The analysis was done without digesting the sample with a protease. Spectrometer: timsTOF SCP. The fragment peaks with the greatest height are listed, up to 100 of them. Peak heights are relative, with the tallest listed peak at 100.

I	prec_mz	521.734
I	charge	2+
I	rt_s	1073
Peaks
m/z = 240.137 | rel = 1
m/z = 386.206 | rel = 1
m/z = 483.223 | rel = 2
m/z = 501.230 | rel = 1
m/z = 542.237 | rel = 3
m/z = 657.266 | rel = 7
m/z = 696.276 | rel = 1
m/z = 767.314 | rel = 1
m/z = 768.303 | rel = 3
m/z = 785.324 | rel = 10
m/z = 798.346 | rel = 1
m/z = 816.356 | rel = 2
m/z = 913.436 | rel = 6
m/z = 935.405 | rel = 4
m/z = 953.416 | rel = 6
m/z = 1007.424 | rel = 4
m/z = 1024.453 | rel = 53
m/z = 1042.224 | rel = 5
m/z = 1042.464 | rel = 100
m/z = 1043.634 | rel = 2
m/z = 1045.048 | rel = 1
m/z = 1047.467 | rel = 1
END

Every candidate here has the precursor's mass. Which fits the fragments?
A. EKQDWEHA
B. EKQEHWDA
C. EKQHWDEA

A = EKQDWEHA. b and y ion matches: 7 for A, 5 for B and 5 for C.

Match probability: 99%
Interpreted peaks:
1042.464 → precursor
785.324 → y6
657.266 → y5
953.416 → b7
935.405 → b7-H2O
542.237 → y4
768.303 → y6-NH3
816.356 → b6
483.223 → b4-H2O
767.314 → y6-H2O
386.206 → b3
798.346 → b6-H2O
240.137 → b2-H2O
501.230 → b4